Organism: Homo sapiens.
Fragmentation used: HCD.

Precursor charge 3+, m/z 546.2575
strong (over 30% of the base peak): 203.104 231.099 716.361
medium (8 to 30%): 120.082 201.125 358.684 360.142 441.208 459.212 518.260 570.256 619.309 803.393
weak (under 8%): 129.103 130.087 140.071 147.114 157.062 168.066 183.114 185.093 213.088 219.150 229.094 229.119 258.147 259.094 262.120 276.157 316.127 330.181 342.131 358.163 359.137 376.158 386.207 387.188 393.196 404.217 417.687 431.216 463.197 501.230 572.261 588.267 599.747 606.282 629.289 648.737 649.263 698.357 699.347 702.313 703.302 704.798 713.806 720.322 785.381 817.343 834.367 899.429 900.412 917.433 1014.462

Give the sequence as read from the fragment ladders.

The uncharged mass of the precursor at m/z 546.2575 (3+) is 1635.751 Da.

y ions: C-terminus first, starting mass water plus a proton (19.018):
y1 147.114: +128.096 = K
y2 276.157: +129.043 = E
y3 404.217: +128.060 = Q
y4 518.260: +114.043 = N
y5 619.309: +101.049 = T
y6 716.361: +97.052 = P
y7 803.393: +87.032 = S
y8 917.433: +114.040 = N
The gap from the last y ion to the whole peptide (MH+) is 719.32, which corresponds to an unresolved gap

Start at 1.007 (a proton) and follow the b series from the N-terminus:
b2 231.099: +230.092 = a gap (could be E + T, or M + V, in either order)
b3 360.142: +129.043 = E
b4 459.212: +99.070 = V
b5 606.282: +147.070 = F
b6 720.322: +114.040 = N
b7 834.367: +114.045 = N

That gives [230.092 Da]EVFNNSPTNQEK; these steps do not settle the rest.

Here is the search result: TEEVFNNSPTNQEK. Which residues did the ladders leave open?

230.092 = TE (calculated 230.090)
The peptide's calculated mass is 1635.738 Da.

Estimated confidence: 99%
Annotation: [(120.082, "Imm-F"), (129.103, "y1-H2O"), (130.087, "y1-NH3"), (147.114, "y1"), (185.093, "internal SP"), (201.125, "internal EV-CO"), (203.104, "a2"), (213.088, "b2-H2O"), (229.094, "internal NN"), (229.119, "internal EV"), (231.099, "b2"), (258.147, "y2-H2O"), (259.094, "internal EE"), (262.120, "internal FN"), (276.157, "y2"), (316.127, "internal NNS"), (342.131, "b3-H2O"), (358.163, "internal EEV"), (358.684, "y6^2"), (360.142, "b3"), (386.207, "y3-H2O"), (387.188, "y3-NH3"), (393.196, "y7-H2O^2"), (404.217, "y3"), (431.216, "a4"), (459.212, "b4"), (463.197, "internal FNNS"), (501.230, "y4-NH3"), (518.260, "y4"), (570.256, "internal PTNQE"), (588.267, "b5-H2O"), (606.282, "b5"), (619.309, "y5"), (698.357, "y6-H2O"), (702.313, "b6-H2O"), (703.302, "b6-NH3"), (716.361, "y6"), (720.322, "b6"), (785.381, "y7-H2O"), (803.393, "y7"), (817.343, "b7-NH3"), (834.367, "b7"), (899.429, "y8-H2O"), (900.412, "y8-NH3"), (917.433, "y8"), (1014.462, "y9-NH3")]